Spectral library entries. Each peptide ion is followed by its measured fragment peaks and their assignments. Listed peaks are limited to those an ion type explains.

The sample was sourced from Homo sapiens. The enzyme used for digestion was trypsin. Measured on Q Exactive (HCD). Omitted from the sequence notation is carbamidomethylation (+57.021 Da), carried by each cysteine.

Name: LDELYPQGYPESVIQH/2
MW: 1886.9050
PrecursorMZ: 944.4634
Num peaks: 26
136.076 10 imm Y
156.077 10 y1
226.118 7 int(PQ)
229.118 16 b2
245.077 7 int(DE)
249.160 6 int(LY-CO)
277.155 6 int(LY)
358.161 52 b3
397.220 5 y3
443.250 8 a4
471.245 29 b4
521.224 24 int(DELY)
606.313 14 a5
616.298 5 b5-H2O
627.809 23 y11^2
634.306 13 b5
709.340 7 y12^2
709.844 9 y12^2 13C
809.415 30 y7
972.485 9 y8
1029.501 13 y9
1079.501 5 b9
1237.574 5 y11-NH3
1254.611 100 y11
1417.675 8 y12
1418.684 9 y12 13C
Confidence: almost certain

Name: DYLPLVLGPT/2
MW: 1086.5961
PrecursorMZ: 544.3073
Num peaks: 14
155.082 12 int(GP)
183.149 5 int(LP-CO)
211.144 28 int(LP)
217.118 81 y2
251.102 86 a2
256.128 24 y3-H2O
274.140 29 y3
279.097 100 b2
310.212 46 int(PLV)
387.222 9 y4
392.181 9 b3
423.298 23 int(LPLV)
480.320 22 int(PLVLG)
696.431 39 y7
Confidence: almost certain